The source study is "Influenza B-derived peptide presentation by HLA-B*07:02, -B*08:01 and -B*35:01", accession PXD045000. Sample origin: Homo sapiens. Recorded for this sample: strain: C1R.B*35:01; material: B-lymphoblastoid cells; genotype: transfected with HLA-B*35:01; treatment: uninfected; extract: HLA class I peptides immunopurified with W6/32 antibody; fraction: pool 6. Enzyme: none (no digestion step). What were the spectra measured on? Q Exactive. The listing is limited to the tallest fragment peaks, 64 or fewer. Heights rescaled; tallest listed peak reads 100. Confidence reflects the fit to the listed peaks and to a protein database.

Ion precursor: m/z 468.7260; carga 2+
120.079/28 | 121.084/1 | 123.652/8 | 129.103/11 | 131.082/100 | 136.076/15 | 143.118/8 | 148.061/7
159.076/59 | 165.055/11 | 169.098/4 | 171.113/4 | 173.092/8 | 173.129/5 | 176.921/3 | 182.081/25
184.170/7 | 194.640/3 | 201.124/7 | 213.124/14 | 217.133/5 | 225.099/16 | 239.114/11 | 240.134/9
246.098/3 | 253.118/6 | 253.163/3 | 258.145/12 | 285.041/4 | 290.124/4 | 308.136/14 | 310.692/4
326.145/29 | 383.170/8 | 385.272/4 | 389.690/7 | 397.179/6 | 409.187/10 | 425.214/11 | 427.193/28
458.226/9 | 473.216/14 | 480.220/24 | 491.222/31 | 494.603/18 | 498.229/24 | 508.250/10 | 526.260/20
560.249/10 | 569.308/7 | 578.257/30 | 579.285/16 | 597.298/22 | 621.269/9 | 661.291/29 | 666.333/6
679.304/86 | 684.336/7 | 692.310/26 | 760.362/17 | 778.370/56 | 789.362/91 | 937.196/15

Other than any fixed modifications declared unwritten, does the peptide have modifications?
No, there is none to report.

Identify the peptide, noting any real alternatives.
SAVTSHTAY
How sure: 99%

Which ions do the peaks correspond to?
a2 = 131.08, imm. Y = 136.08, internal AV-CO = 143.12, b2 = 159.08, internal AV = 171.11, internal TA = 173.09, internal VT-CO = 173.13, y1 = 182.08, internal VT = 201.12, internal SH = 225.10, internal HT = 239.11, b3-H2O = 240.13, y2 = 253.12, b3 = 258.15, internal TSH-H2O = 308.14, internal TSH = 326.15, y7++ = 389.69, internal SHTA = 397.18, internal VTSH = 425.21, internal TSHT = 427.19, y4-H2O = 473.22, y4 = 491.22, y5-H2O = 560.25, y5 = 578.26, y6-H2O = 661.29, y6 = 679.30, b7 = 684.34, y7-H2O = 760.36, y7 = 778.37

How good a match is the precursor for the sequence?
Theory gives m/z 468.7247; the error is then +2.8 ppm.

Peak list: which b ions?
b2, b3 and b7.